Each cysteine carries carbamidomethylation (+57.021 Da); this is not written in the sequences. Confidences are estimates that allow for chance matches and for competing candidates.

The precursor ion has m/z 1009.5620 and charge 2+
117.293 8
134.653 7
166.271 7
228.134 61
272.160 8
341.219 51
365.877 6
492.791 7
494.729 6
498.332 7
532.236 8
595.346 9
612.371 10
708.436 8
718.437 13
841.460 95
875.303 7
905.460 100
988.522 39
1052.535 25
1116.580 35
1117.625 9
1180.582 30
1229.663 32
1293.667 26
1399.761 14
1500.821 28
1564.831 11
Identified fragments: 228.13 b2, 272.16 internal LTG, 341.22 b3, 595.35 b6-NH3, 612.37 b6, 708.44 b7-NH3, 841.46 y7-CH4SO, 905.46 y7, 988.52 y8-CH4SO, 1052.54 y8, 1116.58 y9-CH4SO, 1180.58 y9, 1229.66 y10-CH4SO, 1293.67 y10, 1500.82 y13-CH4SO, 1564.83 y13
Peptide call: LNLLTGLLQFPPELM(+15.99)FR (prob. 99%)
Elemental formula: C95H152N22O24S | Theoretical neutral mass: 2017.1071 Da | Share of listed intensity explained: 85% | Cleavages seen: 8 of 16 | Protein match: 2-oxoadipate dehydrogenase complex component E1 (DHTKD1, Q96HY7) | Position in protein: 227-243 | Taxon: Homo sapiens | Measured neutral mass: 2017.109 Da | Stretches of unproven order: L1-N2, T5-G6, P11-R17

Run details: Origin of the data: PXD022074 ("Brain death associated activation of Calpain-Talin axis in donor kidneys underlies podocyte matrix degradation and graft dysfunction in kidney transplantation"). Organism(s): Homo sapiens. The sample: run type: fraction series; material: kidney cortex biopsy, pooled; fraction: gel slice 08. Protein digestion was performed with trypsin. The data come from Q Exactive HF.